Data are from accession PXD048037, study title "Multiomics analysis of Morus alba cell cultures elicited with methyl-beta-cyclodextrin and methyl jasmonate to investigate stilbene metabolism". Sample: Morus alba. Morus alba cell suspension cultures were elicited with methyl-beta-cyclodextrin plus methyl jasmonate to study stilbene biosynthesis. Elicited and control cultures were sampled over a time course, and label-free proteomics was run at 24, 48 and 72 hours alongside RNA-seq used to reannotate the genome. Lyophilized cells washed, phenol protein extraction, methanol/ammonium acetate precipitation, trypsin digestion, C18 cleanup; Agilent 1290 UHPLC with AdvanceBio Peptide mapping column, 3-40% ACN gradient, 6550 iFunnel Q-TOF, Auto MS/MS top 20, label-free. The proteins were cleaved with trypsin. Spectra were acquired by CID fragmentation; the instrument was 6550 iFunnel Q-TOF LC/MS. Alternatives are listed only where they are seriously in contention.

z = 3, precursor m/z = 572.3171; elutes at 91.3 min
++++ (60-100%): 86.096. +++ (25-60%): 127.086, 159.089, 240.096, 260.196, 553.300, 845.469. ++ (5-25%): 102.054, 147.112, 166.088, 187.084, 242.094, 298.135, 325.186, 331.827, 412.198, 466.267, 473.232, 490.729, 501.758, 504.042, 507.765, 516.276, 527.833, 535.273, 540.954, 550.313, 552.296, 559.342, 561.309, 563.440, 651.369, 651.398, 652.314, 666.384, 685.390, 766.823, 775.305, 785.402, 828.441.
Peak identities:
147.112: y1 +K
260.196: y2 +I
559.342: y5 +AEV
845.469: y7 +DK(+43.01)
516.276: y8 2+ +W
828.441: y7-NH3
507.765: y8-NH3 2+
240.096: b2-H2O
466.267: b4-H2O
553.300: b5-H2O
666.384: b6-H2O
102.054: a1
86.096: imm L/I
159.089: imm W
Proposed peptide: EQILSIWDK(+43.01)AEVIK - 40%